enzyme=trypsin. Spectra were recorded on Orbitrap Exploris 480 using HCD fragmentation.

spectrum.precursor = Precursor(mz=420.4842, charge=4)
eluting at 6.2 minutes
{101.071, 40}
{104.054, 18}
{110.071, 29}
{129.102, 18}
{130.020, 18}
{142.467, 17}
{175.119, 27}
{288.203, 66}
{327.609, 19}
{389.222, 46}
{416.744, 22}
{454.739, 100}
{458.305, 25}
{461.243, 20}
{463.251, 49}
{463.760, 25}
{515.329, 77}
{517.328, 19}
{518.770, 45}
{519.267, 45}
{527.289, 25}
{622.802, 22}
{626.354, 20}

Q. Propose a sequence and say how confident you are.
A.
#1 HKKPSQAMQQGGIIR: 99%

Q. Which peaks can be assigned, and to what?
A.
101.071	imm(Q)
104.054	imm(M)
110.071	imm(H)
175.119	y1
288.203	y2
389.222	b7²⁺
454.739	b8²⁺
458.305	y4
515.329	y5
518.770	b9²⁺
519.267	b9²⁺+i
626.354	y6-NH3

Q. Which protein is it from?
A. Large ribosomal subunit protein uL24 (rplX, A0A4P9C847), residues 48 to 62.

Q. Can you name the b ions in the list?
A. b7, b8 and b9.